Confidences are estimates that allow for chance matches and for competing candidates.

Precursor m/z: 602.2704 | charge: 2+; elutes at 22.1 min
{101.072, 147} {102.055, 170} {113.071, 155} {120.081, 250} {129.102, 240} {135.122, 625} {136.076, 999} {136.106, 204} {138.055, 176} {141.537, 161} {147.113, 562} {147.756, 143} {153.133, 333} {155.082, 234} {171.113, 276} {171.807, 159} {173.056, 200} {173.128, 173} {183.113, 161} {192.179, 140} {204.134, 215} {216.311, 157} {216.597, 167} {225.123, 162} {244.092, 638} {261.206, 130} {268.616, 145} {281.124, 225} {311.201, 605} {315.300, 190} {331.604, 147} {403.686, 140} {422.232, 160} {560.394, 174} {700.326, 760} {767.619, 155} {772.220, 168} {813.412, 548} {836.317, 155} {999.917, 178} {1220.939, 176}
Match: GDAM(+15.99)IMEETGK(+6.02) 99%
Modified residues: oxidation on M4 and a heavy SILAC label on K11; Formula: C41[13C]6H80N12O20S2; Explained intensity: 39%; Bonds covered: 6 of 10; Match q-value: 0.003; Source protein: Proliferation-associated protein 2G4 (Pa2g4, P50580); Residues: 52-62; Observed mass: 1202.526 Da
Annotated peaks:
{101.072, 147}(?) {102.055, 170}(imm. E) {113.071, 155}(?) {120.081, 250}(?) {129.102, 240}(?) {135.122, 625}(y1-H2O) {136.076, 999}(?) {136.106, 204}(y1-NH3) {138.055, 176}(?) {141.537, 161}(?) {147.113, 562}(?) {147.756, 143}(?) {153.133, 333}(y1) {155.082, 234}(?) {171.113, 276}(?) {171.807, 159}(?) {173.056, 200}(b2) {173.128, 173}(?) {183.113, 161}(?) {192.179, 140}(?) {204.134, 215}(?) {216.311, 157}(?) {216.597, 167}(?) {225.123, 162}(?) {244.092, 638}(b3) {261.206, 130}(?) {268.616, 145}(?) {281.124, 225}(?) {311.201, 605}(y3) {315.300, 190}(?) {331.604, 147}(?) {403.686, 140}(?) {422.232, 160}(y4-H2O) {560.394, 174}(?) {700.326, 760}(y6) {767.619, 155}(?) {772.220, 168}(?) {813.412, 548}(y7) {836.317, 155}(?) {999.917, 178}(?) {1220.939, 176}(?)

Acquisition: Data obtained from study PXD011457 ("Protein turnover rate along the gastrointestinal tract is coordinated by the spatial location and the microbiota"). Derived from Mus musculus. Conditions of this sample: treatment: germ-free. The protease used was trypsin. For these spectra the fragmentation method was HCD.